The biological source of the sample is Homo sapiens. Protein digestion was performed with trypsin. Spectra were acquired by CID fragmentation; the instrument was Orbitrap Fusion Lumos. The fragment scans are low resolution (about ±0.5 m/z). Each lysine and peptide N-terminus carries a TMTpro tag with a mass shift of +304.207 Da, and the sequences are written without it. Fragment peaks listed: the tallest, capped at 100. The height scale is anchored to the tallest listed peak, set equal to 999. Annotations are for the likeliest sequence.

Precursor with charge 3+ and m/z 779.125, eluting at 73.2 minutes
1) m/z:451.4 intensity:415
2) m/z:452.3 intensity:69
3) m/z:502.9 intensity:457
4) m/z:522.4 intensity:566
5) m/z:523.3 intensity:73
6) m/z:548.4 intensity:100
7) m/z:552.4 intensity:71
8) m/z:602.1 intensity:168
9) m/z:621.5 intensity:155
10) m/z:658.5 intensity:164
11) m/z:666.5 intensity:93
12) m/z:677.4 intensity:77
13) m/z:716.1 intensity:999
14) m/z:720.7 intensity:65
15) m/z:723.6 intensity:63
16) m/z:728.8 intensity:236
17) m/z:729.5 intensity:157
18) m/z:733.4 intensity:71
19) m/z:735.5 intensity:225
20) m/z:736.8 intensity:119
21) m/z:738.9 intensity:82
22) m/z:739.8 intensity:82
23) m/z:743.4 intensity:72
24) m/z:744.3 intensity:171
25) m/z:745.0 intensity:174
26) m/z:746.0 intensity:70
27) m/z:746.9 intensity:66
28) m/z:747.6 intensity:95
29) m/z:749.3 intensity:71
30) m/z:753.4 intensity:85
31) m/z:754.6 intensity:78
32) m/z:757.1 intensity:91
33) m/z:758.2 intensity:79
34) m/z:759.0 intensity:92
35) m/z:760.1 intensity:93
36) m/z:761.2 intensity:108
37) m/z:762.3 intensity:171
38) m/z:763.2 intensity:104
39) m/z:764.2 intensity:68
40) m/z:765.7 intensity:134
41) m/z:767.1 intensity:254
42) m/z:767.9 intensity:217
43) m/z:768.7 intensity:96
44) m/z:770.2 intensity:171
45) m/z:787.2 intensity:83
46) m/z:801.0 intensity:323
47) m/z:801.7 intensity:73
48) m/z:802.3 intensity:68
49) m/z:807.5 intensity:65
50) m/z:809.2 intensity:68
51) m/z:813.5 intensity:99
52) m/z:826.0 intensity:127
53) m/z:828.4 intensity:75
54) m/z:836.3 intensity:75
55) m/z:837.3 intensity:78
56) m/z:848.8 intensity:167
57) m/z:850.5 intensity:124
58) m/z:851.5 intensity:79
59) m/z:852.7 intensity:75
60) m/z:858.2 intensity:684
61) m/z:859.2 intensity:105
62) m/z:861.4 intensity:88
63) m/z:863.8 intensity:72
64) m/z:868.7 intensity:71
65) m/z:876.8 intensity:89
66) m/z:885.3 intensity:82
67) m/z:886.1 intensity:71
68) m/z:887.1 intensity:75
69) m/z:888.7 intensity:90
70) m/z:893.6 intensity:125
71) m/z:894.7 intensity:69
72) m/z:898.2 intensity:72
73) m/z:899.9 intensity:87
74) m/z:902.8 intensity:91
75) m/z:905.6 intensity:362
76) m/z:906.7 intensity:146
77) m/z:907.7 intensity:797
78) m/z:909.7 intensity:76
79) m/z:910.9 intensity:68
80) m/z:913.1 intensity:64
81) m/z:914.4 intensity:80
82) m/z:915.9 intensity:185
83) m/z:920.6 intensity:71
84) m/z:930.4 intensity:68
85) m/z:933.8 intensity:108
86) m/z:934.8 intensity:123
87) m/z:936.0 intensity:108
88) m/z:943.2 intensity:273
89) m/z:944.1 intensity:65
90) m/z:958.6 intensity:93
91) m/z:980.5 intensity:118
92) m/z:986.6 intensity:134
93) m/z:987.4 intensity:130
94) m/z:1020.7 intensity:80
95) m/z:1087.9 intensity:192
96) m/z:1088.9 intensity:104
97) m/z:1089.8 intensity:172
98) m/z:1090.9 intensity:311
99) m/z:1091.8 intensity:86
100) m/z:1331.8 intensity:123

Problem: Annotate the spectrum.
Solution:
- 451.4: y1 +K
- 522.4: y2 +A
- 621.5: y3 +V
- 735.5: y4 +N
- 905.6: y6 +GL
- 1020.7: y7 +D
- 1331.8: y10 +VVI
- 666.5: y10++
- 548.4: b2 +SR
- 502.9: b6++
- 552.4: b7++ +V
- 602.1: b8++ +V
- 658.5: b9++ +I
- 716.1: b10++ +D
- 801.0: b12++ +GL
- 858.2: b13++ +N
- 907.7: b14++ +V
- 943.2: b15++ +A
- 986.6: b6-H2O
- 452.3: y1 isotope
- 523.3: y2 isotope
- 906.7: y6 isotope

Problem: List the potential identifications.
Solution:
1) SRPPFDVVIDGLNVAK - 0.99

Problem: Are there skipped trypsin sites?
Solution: The peptide contains none.

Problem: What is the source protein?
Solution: Mitochondrial ribonuclease P catalytic subunit (PRORP, O15091), residues 400 to 415.

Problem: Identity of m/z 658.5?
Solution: Ion: b9++. m/z: 658.5. Corresponds to the first 9 residues (SRPPFDVVI), charge 2+.

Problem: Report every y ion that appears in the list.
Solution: y1, y2, y3, y4, y6, y7 and y10.